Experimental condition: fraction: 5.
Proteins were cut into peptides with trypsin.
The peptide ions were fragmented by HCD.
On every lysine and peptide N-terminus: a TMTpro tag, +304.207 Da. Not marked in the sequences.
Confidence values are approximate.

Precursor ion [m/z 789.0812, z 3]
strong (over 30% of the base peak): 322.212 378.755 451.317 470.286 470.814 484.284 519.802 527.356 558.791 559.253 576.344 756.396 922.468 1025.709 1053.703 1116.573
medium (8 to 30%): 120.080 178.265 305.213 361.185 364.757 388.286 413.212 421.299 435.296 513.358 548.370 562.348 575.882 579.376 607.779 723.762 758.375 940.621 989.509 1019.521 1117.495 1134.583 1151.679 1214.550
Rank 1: RLS(ph)LLALPPPS(ph)PTTQGPR - confident, 98%
Modified residues: phosphorylation on S3 and phosphorylation on S11
Theoretical neutral mass: 2364.2292 Da
Mass error: -3.2 ppm
Backbone bonds with an ion: 5 of 17
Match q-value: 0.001
Precursor neutral mass: 2364.222 Da
Order taken from the database: R1-L5, P9-S11, P12-R18
Annotated peaks: 305.213: intact tag | 322.212: b3-98^2 | 378.755: b4-98^2 | 413.212: y8-98^2 | 435.296: b5-98^2 | 470.814: b6-98^2 | 484.284: b5^2 | 519.802: b6^2 | 527.356: b7-98^2 | 558.791: y11-98^2 | 559.253: y10^2 | 575.882: b8-98^2 | 576.344: b7^2 | 607.779: y11^2 | 756.396: y7 | 922.468: y9-98 | 940.621: b6-98 | 1019.521: y10-98 | 1053.703: b7-98 | 1116.573: y11-98 | 1117.495: y10 | 1151.679: b7 | 1214.550: y11